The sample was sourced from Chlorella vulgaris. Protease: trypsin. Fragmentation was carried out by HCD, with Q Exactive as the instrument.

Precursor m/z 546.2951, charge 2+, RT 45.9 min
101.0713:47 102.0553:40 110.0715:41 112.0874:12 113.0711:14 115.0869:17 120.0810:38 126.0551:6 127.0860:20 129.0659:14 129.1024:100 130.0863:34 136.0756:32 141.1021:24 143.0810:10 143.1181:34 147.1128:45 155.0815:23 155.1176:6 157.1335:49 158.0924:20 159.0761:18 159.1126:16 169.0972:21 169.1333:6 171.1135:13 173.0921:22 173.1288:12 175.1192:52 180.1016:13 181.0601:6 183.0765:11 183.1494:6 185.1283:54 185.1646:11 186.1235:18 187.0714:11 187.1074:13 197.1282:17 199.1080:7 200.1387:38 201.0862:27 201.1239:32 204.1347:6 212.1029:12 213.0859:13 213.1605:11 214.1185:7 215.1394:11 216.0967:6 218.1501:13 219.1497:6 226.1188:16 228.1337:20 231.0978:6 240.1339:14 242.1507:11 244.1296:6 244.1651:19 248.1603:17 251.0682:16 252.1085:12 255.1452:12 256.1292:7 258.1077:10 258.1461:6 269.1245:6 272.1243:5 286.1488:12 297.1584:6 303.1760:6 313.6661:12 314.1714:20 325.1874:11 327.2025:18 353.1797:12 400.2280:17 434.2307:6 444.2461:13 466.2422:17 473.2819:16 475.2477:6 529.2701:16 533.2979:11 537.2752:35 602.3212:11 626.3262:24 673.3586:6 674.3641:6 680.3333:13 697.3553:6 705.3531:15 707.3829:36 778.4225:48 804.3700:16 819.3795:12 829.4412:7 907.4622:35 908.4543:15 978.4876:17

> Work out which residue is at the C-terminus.
Arginine, symbol R.

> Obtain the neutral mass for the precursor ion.
1090.576 Da, found by subtracting 1.00728 from the m/z and multiplying the difference by 2.

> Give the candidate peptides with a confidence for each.
LAEAGLAYQR - very strong

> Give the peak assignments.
[(185.1283, "b2"), (175.1192, "y1"), (157.1335, "a2"), (778.4225, "y7"), (101.0713, "imm Q"), (102.0553, "imm E"), (707.3829, "y6"), (537.2752, "y4"), (907.4622, "y8"), (136.0756, "imm Y"), (314.1714, "b3"), (158.0924, "y1-NH3"), (978.4876, "y9"), (466.2422, "y3"), (112.0874, "imm R-NH3"), (286.1488, "y2-NH3"), (242.1507, "AGL internal"), (258.1077, "EAG internal"), (303.1760, "y2"), (272.1243, "AEA internal")]

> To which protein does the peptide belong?
Uncharacterized protein (D9Q98_005341, A0A9D4TM20), residues 99 to 108.

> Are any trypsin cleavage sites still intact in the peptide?
None were missed.